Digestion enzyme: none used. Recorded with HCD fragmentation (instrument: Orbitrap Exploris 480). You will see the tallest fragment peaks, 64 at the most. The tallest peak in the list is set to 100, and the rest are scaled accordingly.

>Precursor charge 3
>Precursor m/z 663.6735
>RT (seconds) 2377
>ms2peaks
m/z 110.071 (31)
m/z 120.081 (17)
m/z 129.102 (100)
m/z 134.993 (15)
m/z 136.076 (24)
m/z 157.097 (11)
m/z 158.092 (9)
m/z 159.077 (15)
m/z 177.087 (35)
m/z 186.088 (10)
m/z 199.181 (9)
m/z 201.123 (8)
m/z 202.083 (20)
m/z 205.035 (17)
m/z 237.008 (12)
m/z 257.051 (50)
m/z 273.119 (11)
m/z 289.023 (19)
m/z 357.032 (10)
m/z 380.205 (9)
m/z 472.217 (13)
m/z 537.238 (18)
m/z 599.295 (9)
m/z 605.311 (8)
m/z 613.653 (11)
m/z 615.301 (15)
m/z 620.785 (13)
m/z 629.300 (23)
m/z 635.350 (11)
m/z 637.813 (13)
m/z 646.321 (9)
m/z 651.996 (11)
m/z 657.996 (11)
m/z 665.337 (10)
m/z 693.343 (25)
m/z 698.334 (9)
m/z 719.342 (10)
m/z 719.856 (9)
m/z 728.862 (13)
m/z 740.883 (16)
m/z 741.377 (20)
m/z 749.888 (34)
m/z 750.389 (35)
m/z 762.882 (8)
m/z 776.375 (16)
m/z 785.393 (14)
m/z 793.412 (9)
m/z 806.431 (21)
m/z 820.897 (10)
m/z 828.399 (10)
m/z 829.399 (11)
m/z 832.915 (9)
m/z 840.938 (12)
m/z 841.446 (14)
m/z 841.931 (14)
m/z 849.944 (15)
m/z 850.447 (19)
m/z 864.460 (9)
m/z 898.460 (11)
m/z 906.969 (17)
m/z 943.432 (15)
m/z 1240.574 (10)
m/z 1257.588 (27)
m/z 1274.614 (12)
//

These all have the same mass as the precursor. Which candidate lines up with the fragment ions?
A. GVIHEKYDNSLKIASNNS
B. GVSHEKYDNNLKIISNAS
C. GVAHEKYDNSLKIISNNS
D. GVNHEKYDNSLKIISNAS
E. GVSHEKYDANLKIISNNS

It's D: GVNHEKYDNSLKIISNAS. The counts of b and y ions that match are 1 for A, 9 for B, 2 for C, 14 for D and 1 for E.

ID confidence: 0.99
Peak annotations: 110.071 is H immonium, 129.102 is a2, 136.076 is Y immonium, 157.097 is b2, 158.092 is internal NA-CO, 159.077 is y2-H2O, 177.087 is y2, 186.088 is internal NA, 201.123 is internal SL, 202.083 is internal NS, 273.119 is y3-H2O, 472.217 is b8++, 537.238 is b5, 620.785 is b11-NH3++, 629.300 is b11++, 657.996 is parent-NH3+++, 665.337 is b6, 693.343 is b12++, 740.883 is b13-H2O++, 741.377 is b13-NH3++, 749.888 is b13++, 750.389 is b13++ 13C, 806.431 is b14++, 828.399 is b7, 840.938 is b15-H2O++, 841.446 is b15-H2O++ 13C, 849.944 is b15++, 850.447 is b15++ 13C, 898.460 is b16-NH3++, 906.969 is b16++, 943.432 is b8, 1240.574 is b11-NH3, 1257.588 is b11